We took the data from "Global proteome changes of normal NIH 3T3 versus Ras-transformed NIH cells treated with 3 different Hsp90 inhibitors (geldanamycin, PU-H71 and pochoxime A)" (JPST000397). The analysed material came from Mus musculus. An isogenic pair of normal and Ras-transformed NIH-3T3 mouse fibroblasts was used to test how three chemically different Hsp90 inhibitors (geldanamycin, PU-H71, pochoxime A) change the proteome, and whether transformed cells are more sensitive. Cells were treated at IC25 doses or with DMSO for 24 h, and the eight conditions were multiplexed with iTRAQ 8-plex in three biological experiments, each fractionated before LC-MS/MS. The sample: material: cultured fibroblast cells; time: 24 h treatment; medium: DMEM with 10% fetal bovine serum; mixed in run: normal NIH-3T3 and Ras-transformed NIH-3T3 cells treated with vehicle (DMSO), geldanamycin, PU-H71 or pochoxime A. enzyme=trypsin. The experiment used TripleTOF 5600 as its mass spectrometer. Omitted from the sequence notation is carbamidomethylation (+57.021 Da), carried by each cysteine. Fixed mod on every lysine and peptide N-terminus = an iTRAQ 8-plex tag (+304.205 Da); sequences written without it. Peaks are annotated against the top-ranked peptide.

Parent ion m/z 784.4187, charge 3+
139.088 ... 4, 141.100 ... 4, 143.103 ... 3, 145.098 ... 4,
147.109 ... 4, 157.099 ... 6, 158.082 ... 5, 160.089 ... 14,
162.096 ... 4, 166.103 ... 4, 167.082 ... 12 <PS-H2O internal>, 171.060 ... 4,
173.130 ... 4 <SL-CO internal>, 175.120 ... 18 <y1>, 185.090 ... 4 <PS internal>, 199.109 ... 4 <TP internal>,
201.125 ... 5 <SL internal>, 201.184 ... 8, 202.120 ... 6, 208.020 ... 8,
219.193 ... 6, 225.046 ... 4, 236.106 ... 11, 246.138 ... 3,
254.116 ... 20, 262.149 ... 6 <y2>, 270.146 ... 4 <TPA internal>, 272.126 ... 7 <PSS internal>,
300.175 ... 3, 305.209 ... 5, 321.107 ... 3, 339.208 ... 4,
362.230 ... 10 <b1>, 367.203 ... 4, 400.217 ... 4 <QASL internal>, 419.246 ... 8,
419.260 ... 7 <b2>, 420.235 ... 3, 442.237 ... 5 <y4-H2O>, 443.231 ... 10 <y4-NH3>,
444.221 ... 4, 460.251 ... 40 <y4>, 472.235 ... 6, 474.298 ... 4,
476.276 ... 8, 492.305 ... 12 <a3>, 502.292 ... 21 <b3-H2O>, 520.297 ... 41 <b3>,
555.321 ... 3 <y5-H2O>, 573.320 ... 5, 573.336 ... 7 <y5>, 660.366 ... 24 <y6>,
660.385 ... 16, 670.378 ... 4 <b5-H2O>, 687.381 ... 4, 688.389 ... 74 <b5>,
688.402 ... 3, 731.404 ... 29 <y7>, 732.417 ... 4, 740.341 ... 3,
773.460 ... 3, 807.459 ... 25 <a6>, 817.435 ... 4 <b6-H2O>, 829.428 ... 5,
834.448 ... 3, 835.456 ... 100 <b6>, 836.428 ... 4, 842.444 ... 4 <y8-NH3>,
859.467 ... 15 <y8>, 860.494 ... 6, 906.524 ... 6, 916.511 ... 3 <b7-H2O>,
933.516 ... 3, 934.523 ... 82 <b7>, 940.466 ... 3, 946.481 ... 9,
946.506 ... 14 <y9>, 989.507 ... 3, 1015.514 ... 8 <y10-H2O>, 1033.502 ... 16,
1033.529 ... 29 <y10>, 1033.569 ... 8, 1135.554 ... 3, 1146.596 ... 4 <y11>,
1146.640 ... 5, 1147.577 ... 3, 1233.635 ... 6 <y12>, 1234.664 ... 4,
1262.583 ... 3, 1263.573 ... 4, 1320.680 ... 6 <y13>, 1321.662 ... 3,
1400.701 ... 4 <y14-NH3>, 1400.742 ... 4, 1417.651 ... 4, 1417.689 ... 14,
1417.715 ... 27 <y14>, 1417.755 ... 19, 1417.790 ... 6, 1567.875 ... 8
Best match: GGTPAFVPSSLSSQASLPTSR
Posterior probability: 0.99
Modifications: only the fixed ones | Elemental formula: C95[13C]7H167N28[15N]O34 | Monoisotopic mass: 2350.2435 Da | Explained intensity: 65% | Bond coverage: 18 of 20 | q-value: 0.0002 | Protein match: PDZ and LIM domain protein 2 (Pdlim2, Q8R1G6) | Position in protein: 252-272 | Observed mass: 2350.234 Da